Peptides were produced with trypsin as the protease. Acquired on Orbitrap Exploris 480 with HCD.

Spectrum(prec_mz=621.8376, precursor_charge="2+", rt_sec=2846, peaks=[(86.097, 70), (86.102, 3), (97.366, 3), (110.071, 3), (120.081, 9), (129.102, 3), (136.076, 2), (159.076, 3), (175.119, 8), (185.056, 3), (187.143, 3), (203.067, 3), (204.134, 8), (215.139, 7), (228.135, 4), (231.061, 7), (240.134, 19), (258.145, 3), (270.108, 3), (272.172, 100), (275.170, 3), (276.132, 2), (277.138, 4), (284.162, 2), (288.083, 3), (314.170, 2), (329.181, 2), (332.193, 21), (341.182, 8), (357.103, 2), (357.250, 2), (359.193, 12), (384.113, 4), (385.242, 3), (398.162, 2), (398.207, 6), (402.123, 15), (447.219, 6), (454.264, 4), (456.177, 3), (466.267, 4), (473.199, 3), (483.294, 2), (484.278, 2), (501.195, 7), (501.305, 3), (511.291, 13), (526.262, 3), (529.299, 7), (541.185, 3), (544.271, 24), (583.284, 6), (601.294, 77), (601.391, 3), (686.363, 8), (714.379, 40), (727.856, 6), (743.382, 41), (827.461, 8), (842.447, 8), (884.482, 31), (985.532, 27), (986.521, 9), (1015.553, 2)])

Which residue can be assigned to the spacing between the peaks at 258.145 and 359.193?
Peak-to-peak difference 101.048; matches threonine (T), residue mass 101.048.

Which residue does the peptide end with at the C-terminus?
That is lysine (K).

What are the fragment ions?
86.097 = imm. L/I, 129.102 = y(1)-H2O, 159.076 = int. TG, 187.143 = int. IT-CO, 204.134 = y(2), 215.139 = int. IT, 240.134 = b(3)-H2O, 258.145 = b(3), 270.108 = int. GPN[Deamidated], 275.170 = y(3), 332.193 = y(4), 341.182 = b(4)-H2O, 359.193 = b(4), 385.242 = int. ITGL, 398.207 = b(5)-H2O, 447.219 = y(5), 501.305 = a(6), 511.291 = b(6)-H2O, 529.299 = b(6), 544.271 = y(6), 601.294 = y(7), 714.379 = y(8), 827.461 = y(9), 884.482 = y(10), 985.532 = y(11)

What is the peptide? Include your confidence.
{"GSITGLIGPN[Deamidated]GAGK": "confident"}

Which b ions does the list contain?
b3, b4 and b6.

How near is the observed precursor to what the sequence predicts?
Since the calculated m/z is 621.8381, the error works out to -0.7 ppm.

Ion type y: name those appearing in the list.
y2, y3, y4, y5, y6, y7, y8, y9, y10 and y11.

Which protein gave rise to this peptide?
Amino acid/amide ABC transporter ATP-binding protein 1, HAAT family (Pden_3931, A1B903), residues 36 to 49.